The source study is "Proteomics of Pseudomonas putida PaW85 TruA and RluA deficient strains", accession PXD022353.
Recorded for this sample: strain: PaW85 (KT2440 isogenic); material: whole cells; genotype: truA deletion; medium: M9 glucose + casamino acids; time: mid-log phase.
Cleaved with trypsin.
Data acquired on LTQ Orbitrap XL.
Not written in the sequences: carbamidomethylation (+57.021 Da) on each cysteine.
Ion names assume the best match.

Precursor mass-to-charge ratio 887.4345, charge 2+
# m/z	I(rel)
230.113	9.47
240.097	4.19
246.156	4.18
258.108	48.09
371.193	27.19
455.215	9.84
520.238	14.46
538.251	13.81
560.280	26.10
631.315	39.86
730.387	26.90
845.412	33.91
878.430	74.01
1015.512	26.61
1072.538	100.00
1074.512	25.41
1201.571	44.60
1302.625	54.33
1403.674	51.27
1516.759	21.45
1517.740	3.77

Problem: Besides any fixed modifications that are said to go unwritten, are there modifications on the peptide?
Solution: No reportable modification.

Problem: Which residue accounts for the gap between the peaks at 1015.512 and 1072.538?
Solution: Peak-to-peak difference 57.026; matches glycine (G), residue mass 57.021.

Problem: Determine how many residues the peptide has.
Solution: 17 residues long.

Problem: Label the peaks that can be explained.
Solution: y(2) +AR at 246.16 | y(5) +GQE at 560.28 | y(6) +A at 631.32 | y(7) +V at 730.39 | y(8) +D at 845.41 | y(10) +GL at 1015.51 | y(11) +G at 1072.54 | y(12) +E at 1201.57 | y(13) +T at 1302.63 | y(14) +T at 1403.67 | y(15) +L at 1516.76 | b(2) +QE at 258.11 | b(3) +L at 371.19 | b(2)-H2O at 240.10 | b(4)-NH3 at 455.22 | a(2) at 230.11 | parent-H2O++ at 878.43

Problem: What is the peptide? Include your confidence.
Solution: QELTTEGGLDVAGQEAR
Confidence: 0.99